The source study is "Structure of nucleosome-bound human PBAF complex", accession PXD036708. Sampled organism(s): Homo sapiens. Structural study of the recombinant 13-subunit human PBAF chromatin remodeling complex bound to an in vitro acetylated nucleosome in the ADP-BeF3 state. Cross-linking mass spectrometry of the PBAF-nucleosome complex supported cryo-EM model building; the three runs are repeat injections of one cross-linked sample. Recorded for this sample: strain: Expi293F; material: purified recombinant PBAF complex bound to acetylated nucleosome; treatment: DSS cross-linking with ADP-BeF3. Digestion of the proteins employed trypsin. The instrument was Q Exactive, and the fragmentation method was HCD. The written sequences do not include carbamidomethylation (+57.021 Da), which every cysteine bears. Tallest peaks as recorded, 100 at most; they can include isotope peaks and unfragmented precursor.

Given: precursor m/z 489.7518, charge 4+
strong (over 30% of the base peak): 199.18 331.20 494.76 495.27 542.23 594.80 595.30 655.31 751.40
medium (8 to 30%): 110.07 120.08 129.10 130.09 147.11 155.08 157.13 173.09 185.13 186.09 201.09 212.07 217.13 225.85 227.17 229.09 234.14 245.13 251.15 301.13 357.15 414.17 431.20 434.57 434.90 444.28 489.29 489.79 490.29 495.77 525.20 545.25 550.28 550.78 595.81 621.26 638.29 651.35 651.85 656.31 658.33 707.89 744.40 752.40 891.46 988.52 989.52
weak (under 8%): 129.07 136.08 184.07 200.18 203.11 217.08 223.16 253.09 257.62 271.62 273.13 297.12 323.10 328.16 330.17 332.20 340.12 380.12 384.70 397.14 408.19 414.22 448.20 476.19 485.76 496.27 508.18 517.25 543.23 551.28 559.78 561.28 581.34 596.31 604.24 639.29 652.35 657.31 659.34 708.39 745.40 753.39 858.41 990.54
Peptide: NNQGQLIAEPFYHLPSK
ID confidence: very strong
Molecular formula: C89H134N24O26
Theoretical neutral mass: 1954.9901 Da
Protein match: Protein polybromo-1 (PBRM1, Q86U86)
Position in protein: 398-414
Order not shown by the fragments: A8-E9
Ion assignments: y8^2+ at 494.76 | y10^2+ at 594.80 | y8^2+ isotope at 495.27 | y10^2+ isotope at 595.30 | b6 at 655.31 | y3 at 331.20 | int. LI-CO at 199.18 | b5 at 542.23 | y11^2+ at 651.35 | int. AE-CO at 173.09 | y8 at 988.52 | imm H at 110.07 | y11^2+ isotope at 651.85 | y10^2+ 2nd isotope at 595.81 | int. PF-CO at 217.13 | b6-NH3 at 638.29 | int. AE at 201.09 | y9-H2O^2+ at 550.28 | int. LI at 227.17 | b6 isotope at 656.31 | y8^2+ 2nd isotope at 495.77 | int. PF at 245.13 | y8 isotope at 989.52 | y1-H2O at 129.10 | imm F at 120.08 | int. PFYHL at 658.33 | y1 at 147.11 | y9-H2O^2+ isotope at 550.78 | int. IA at 185.13 | y6 at 744.40 | y4 at 444.28 | y2 at 234.14 | int. PFYH at 545.25 | b5-NH3 at 525.20 | y7 at 891.46 | int. QG at 186.09 | b3 at 357.15 | int. IA-CO at 157.13 | b2 at 229.09 | b4 at 414.17 | y12^2+ at 707.89 | y1-NH3 at 130.09 | int. YH at 301.13 | int. HL at 251.15 | y11^3+ isotope at 434.90 | y11^3+ at 434.57 | b2-NH3 at 212.07 | b4-NH3 at 397.14 | int. FYH at 448.20 | b5 isotope at 543.23 | y11^2+ 2nd isotope at 652.35 | int. HL-CO at 223.16 | imm Y at 136.08 | int. YH-CO at 273.13 | y10^2+ 3rd isotope at 596.31 | y5 at 581.34 | int. LI-CO isotope at 200.18 | b3-NH3 at 340.12 | int. PFYHL isotope at 659.34 | b6-NH3 isotope at 639.29 | int. PFY at 408.19 | y6 isotope at 745.40 | y8^2+ 3rd isotope at 496.27 | int. FYHL at 561.28 | y3 isotope at 332.20 | y12^2+ isotope at 708.39 | b6 2nd isotope at 657.31 | y8-H2O^2+ at 485.76